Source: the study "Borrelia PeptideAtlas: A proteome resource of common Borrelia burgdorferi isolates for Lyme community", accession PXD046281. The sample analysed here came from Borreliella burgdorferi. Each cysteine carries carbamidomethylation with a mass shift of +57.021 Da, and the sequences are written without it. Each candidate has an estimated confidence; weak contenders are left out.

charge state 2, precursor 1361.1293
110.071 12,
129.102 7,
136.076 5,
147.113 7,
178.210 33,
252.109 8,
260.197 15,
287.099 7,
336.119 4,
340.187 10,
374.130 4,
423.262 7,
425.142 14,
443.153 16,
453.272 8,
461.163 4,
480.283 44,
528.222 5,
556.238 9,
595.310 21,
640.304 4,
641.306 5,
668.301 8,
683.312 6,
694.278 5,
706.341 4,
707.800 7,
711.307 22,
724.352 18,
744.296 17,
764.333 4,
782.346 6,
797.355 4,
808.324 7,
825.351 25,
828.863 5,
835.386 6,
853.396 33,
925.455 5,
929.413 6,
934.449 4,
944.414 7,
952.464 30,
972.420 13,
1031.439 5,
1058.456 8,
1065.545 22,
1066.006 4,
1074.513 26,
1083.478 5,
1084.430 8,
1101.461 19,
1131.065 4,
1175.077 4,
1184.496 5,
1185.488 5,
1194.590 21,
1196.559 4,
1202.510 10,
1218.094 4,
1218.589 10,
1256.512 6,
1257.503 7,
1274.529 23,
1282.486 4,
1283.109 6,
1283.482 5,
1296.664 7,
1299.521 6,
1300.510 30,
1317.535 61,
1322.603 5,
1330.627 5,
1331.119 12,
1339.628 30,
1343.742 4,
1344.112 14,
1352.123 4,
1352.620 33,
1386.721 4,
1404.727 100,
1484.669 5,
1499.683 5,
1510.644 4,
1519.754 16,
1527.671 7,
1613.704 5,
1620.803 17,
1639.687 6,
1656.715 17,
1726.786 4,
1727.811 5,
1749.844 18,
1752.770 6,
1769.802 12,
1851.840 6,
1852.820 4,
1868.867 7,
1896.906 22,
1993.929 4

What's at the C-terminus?
Lysine (K)

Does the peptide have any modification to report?
Yes, this peptide carries acetylation on the N-terminus and deamidation on N1.

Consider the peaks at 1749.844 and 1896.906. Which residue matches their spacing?
The residue mass of phenylalanine (F) is 147.068, which matches the gap of 147.062.

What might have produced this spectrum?
[+42.0106]-N[+0.9840]ESSLHNFETDPIEIVEEDGYLK (confidence 0.99)

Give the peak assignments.
110.071 -> H immonium, 129.102 -> y1-H2O, 136.076 -> Y immonium, 147.113 -> y1, 252.109 -> int. HN, 260.197 -> y2, 336.119 -> int. DGY, 340.187 -> int. PIE, 374.130 -> b3, 423.262 -> y3, 443.153 -> b4-H2O, 453.272 -> int. PIEI, 461.163 -> b4, 480.283 -> y4, 528.222 -> int. HNFE, 556.238 -> b5-H2O, 595.310 -> y5, 683.312 -> a6, 694.278 -> b6-NH3, 706.341 -> y6-H2O, 707.800 -> b12^2, 711.307 -> b6, 724.352 -> y6, 764.333 -> b13^2, 797.355 -> a7, 808.324 -> b7-NH3, 825.351 -> b7, 828.863 -> b14^2, 835.386 -> y7-H2O, 853.396 -> y7, 934.449 -> y8-H2O, 944.414 -> a8, 952.464 -> y8, 972.420 -> b8, 1065.545 -> y9, 1066.006 -> y18-NH3^2, 1074.513 -> y18^2, 1084.430 -> b9-NH3, 1101.461 -> b9, 1131.065 -> y19^2, 1184.496 -> b10-H2O, 1185.488 -> b10-NH3, 1194.590 -> y10, 1202.510 -> b10, 1218.094 -> y21^2, 1218.589 -> y21^2 iso1, 1299.521 -> b11-H2O, 1300.510 -> b11-NH3, 1317.535 -> b11, 1352.123 -> parent-H2O^2, 1352.620 -> parent-NH3^2, 1386.721 -> y12-H2O, 1404.727 -> y12, 1499.683 -> a13, 1510.644 -> b13-NH3, 1519.754 -> y13, 1527.671 -> b13, 1620.803 -> y14, 1639.687 -> b14-NH3, 1656.715 -> b14, 1749.844 -> y15, 1752.770 -> b15-NH3, 1769.802 -> b15, 1851.840 -> b16-NH3, 1852.820 -> b16-NH3 iso1, 1868.867 -> b16, 1896.906 -> y16, 1993.929 -> y17-NH3

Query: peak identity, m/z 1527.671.
The ion b13 accounts for m/z 1527.671: the first 13 residues (NESSLHNFETDPI), charge 1+.

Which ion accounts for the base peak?
The ion observed at m/z 1404.727 is y12. It represents the last 12 residues (PIEIVEEDGYLK), charge 1+.